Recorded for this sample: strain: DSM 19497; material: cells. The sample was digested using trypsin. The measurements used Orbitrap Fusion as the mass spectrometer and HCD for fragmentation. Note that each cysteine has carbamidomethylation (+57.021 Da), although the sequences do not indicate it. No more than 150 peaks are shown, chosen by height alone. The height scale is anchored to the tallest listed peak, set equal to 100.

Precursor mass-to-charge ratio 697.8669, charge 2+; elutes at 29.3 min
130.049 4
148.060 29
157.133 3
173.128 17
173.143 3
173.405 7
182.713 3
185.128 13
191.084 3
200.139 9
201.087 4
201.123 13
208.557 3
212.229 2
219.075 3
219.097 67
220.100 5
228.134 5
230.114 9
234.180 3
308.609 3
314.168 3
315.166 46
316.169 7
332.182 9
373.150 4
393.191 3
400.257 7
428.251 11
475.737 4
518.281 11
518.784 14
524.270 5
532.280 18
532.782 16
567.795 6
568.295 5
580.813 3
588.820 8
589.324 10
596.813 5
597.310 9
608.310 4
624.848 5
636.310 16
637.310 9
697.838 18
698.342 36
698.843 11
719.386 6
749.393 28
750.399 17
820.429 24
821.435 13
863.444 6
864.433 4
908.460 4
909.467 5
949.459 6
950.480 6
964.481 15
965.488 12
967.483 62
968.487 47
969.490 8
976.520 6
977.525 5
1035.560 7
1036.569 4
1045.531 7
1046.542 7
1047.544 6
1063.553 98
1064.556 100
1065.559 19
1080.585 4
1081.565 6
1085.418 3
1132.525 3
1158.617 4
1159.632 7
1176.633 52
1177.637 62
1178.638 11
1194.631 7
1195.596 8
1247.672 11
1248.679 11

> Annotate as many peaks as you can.
148.060 = y1+ | 219.097 = y2+ | 332.182 = y3+ | 967.483 = y10+ | 201.123 = b2+ | 315.166 = b3+ | 428.251 = b4+ | 719.386 = b7+ | 820.429 = b8+ | 964.481 = b10+ | 1063.553 = b11+ | 532.280 = b11++ | 1176.633 = b12+ | 588.820 = b12++ | 1247.672 = b13+ | 130.049 = y1-H2O+ | 201.087 = y2-H2O+ | 314.168 = y3-H2O+ | 1045.531 = b11-H2O+ | 1158.617 = b12-H2O+ | 173.128 = a2+ | 400.257 = a4+ | 1035.560 = a11+ | 157.133 = internal-IA-CO | 185.128 = internal-IA | 200.139 = internal-LN-CO | 228.134 = internal-LN | 220.100 = y2+ iso1 | 316.169 = b3+ iso1 | 532.782 = b11++ iso1 | 589.324 = b12++ iso1 | 821.435 = b8+ iso1 | 965.488 = b10+ iso1 | 968.487 = y10+ iso1 | 969.490 = y10+ iso2 | 1036.569 = a11+ iso1 | 1046.542 = b11-H2O+ iso1 | 1047.544 = b11-H2O+ iso2 | 1064.556 = b11+ iso1 | 1065.559 = b11+ iso2 | 1177.637 = b12+ iso1 | 1178.638 = b12+ iso2 | 1248.679 = b13+ iso1

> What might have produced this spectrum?
- SLNLPGHTSGVIAE (99%)

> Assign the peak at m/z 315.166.
The peak at m/z 315.166 is b3+: the first 3 residues (SLN), charge 1+.

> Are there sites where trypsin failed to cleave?
No missed cleavages.